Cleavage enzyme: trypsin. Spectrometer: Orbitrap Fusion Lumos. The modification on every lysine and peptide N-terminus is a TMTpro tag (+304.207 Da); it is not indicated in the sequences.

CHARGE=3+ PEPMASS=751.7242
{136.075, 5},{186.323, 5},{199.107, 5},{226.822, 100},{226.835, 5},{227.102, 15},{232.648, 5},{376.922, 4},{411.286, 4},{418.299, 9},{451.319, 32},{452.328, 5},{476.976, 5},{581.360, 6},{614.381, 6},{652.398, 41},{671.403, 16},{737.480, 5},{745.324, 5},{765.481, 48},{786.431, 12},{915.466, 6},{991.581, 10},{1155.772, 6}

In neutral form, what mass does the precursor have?
Neutral mass = 3 × (m/z − 1.00728) = 2252.151 Da.

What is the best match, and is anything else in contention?
IYALPEMSEEDGYK - 99%

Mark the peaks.
imm(Y)	136.075
int. PE-CO	199.107
int. PE	227.102
b1	418.299
y1	451.319
b2	581.360
y2	614.381
b3	652.398
y3	671.403
b4	765.481
y4	786.431
y5	915.466
b6	991.581

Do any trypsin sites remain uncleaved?
The peptide contains none.

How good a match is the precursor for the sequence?
The theoretical value, m/z 751.7250, yields a relative error of -1.1 ppm.

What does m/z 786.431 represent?
Peak at m/z 786.431, assigned y4: the last 4 residues (DGYK), charge 1+.